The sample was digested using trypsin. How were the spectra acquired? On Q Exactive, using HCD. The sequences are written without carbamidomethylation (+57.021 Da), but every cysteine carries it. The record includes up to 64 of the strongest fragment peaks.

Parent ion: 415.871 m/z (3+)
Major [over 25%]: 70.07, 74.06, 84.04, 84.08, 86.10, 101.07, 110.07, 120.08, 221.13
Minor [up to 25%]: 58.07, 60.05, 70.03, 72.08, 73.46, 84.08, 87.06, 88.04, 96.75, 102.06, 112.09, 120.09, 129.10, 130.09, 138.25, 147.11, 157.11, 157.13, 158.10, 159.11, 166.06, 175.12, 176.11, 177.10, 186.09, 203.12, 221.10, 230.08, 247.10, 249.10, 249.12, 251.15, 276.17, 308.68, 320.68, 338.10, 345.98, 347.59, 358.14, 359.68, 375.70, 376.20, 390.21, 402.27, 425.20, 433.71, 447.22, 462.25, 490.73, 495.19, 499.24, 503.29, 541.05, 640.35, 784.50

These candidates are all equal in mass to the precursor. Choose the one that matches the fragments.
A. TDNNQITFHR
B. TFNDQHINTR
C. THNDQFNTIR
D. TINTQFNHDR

Selected: B, TFNDQHINTR. Series b and y, matched ions: 1 for A, 8 for B, 2 for C and 1 for D.

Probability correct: 0.99
Fragment matches:
  221.13 a2
  74.06 a1
  120.08 immonium F
  110.07 immonium H
  84.04 immonium Q-NH3
  86.10 immonium L/I
  101.07 immonium Q
  390.21 y3
  175.12 y1
  376.20 y6-NH3++
  503.29 y4
  320.68 y5++
  375.70 y6-H2O++
  87.06 immonium N
  490.73 y8-NH3++
  249.12 b2
  230.08 internal-ND
  640.35 y5
  88.04 immonium D
  251.15 internal-HI
  499.24 y8++
  358.14 internal-NDQ
  112.09 immonium R-NH3
  495.19 internal-NDQH
  276.17 y2
  433.71 y7-NH3++
  157.11 y1-H2O